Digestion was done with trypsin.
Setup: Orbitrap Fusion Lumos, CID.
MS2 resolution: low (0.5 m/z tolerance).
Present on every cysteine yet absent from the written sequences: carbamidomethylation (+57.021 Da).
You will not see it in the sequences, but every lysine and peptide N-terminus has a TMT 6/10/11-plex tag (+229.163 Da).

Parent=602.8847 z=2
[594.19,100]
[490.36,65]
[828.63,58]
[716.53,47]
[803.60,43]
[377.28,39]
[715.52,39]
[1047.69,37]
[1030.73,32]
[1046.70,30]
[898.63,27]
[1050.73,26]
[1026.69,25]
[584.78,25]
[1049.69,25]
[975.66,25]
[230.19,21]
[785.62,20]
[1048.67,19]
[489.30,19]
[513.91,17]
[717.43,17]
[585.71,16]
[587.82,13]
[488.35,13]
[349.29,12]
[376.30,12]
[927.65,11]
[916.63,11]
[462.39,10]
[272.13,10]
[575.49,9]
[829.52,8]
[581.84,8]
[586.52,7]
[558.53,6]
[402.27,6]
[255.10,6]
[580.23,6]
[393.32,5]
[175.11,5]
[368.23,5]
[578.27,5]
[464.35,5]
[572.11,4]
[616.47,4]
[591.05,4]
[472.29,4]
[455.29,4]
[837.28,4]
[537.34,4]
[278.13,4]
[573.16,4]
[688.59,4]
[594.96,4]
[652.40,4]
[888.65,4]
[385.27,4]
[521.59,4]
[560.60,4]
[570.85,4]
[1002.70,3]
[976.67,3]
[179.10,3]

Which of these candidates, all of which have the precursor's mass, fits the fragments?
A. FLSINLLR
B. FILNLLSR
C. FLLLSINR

C, i.e. FLLLSINR. Matched b and y ion counts: 6 for A, 8 for B and 11 for C.

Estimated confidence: confident, 99%
Marked peaks: {"parent-H2O²⁺": 594.19, "b2": 490.36, "y7": 828.63, "b4": 716.53, "b5": 803.60, "b1": 377.28, "y6": 715.52, "b7": 1030.73, "b6-H2O": 898.63, "b5-H2O": 785.62, "y4": 489.30, "b4 iso1": 717.43, "a1": 349.29, "b6": 916.63, "a2": 462.39, "y2-NH3": 272.13, "a3": 575.49, "y7 iso1": 829.52, "y3": 402.27, "y1": 175.11, "a4": 688.59, "a6": 888.65, "y3-NH3": 385.27, "a7": 1002.70}